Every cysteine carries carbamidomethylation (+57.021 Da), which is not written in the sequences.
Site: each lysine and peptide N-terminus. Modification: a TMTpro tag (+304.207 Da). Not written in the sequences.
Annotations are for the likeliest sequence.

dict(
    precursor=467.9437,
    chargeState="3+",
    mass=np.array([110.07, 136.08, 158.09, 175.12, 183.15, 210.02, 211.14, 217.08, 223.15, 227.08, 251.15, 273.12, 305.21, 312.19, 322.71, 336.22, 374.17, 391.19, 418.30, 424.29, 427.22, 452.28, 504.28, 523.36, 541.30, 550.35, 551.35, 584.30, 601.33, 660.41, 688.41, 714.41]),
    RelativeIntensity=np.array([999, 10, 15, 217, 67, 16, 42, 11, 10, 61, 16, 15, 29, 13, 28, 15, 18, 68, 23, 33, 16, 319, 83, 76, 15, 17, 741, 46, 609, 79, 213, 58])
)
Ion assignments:
y1 +R: 175.12
y3 +TD: 391.19
y4 +L: 504.28
y5 +P: 601.33
y6 +L: 714.41
b1 +F: 452.28
b2 +V: 551.35
b3 +H: 688.41
y1-17: 158.09
y2-17: 273.12
y3-17: 374.17
y5-17: 584.30
a1: 424.29
a2: 523.36
a3: 660.41
LP-28 internal: 183.15
LP internal: 211.14
TD internal: 217.08
HL-28 internal: 223.15
HL internal: 251.15
PLT internal: 312.19
PLTD internal: 427.22
immonium H: 110.07
tag ion: 305.21
Putative IDs:
1. FVHLPLTDR [0.99]
PTMs: only the fixed ones; Chemical formula: C59[13C]7H105N15[15N]2O16; Intensity explained: 95%; Residues whose order the peaks leave open: T7-D8

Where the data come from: The proteins underwent trypsin digestion. Instrument | Orbitrap Exploris 480. These are deconvoluted peaks, so an ion of higher charge, the precursor included, can appear at its 1+ m/z.